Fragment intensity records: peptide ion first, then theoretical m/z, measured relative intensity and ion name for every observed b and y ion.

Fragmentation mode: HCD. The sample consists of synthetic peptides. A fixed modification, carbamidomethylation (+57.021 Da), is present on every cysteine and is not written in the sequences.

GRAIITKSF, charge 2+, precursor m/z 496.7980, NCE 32
166.086 : 330 y1+;
214.130 : 50 b2+;
253.118 : 590 y2+;
285.167 : 30 b3+;
306.695 : 20 b6++;
370.742 : 50 b7++;
381.213 : 140 y3+;
398.251 : 170 b4+;
414.259 : 770 b8++;
482.261 : 60 y4+;
511.335 : 590 b5+;
612.383 : 890 b6+;
740.478 : 1000 b7+;
779.466 : 20 y7+;
827.510 : 40 b8+

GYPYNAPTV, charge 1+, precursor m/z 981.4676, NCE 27
219.134 : 30 y2+;
316.187 : 470 y3+;
318.145 : 60 b3+;
387.224 : 190 y4+;
481.208 : 30 b4+;
501.267 : 80 y5+;
595.251 : 80 b5+;
664.330 : 10 y6+;
666.288 : 1000 b6+;
761.383 : 950 y7+;
763.341 : 30 b7+;
864.389 : 30 b8+;
924.446 : 10 y8+

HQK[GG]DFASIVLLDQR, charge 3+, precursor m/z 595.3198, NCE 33
175.119 : 70 y1+;
266.125 : 80 b2+;
303.178 : 810 y2+;
322.690 : 20 y5++;
385.683 : 20 b5++;
418.204 : 240 y3+;
421.201 : 50 b6++;
464.717 : 110 b7++;
508.263 : 40 b3+;
521.259 : 80 b8++;
531.289 : 610 y4+;
570.793 : 20 b9++;
623.290 : 70 b4+;
627.336 : 30 b10++;
644.373 : 1000 y5+;
743.441 : 830 y6+;
770.358 : 70 b5+;
841.395 : 150 b6+;
856.525 : 130 y7+;
928.427 : 240 b7+;
943.557 : 190 y8+;
1014.594 : 30 y9+;
1041.511 : 150 b8+;
1140.580 : 60 b9+

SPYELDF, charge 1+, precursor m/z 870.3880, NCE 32
166.086 : 50 y1+;
185.092 : 420 b2+;
281.113 : 110 y2+;
348.155 : 500 b3+;
477.198 : 1000 b4+;
590.282 : 150 b5+;
705.309 : 110 b6+

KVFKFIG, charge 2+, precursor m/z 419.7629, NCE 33
189.123 : 917 y2+;
228.171 : 250 b2+;
325.705 : 250 b5++;
336.192 : 250 y3+;
375.239 : 1000 b3+;
382.247 : 167 b6++;
464.287 : 833 y4+;
503.334 : 500 b4+;
611.355 : 917 y5+;
650.402 : 417 b5+;
710.424 : 250 y6+

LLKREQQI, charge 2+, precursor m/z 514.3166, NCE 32
132.102 : 70 y1+;
227.175 : 220 b2+;
260.160 : 70 y2+;
384.740 : 120 b6++;
388.219 : 10 y3+;
401.233 : 350 y6++;
448.769 : 220 b7++;
457.775 : 900 y7++;
511.371 : 80 b4+;
640.414 : 110 b5+;
673.363 : 280 y5+;
768.473 : 310 b6+;
801.458 : 1000 y6+;
896.531 : 130 b7+;
914.542 : 350 y7+

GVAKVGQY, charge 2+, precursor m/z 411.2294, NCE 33
157.097 : 600 b2+;
182.081 : 550 y1+;
228.134 : 40 b3+;
310.140 : 110 y2+;
356.229 : 120 b4+;
367.161 : 100 y3+;
455.298 : 80 b5+;
466.230 : 120 y4+;
512.319 : 60 b6+;
594.325 : 270 y5+;
640.378 : 70 b7+;
665.362 : 1000 y6+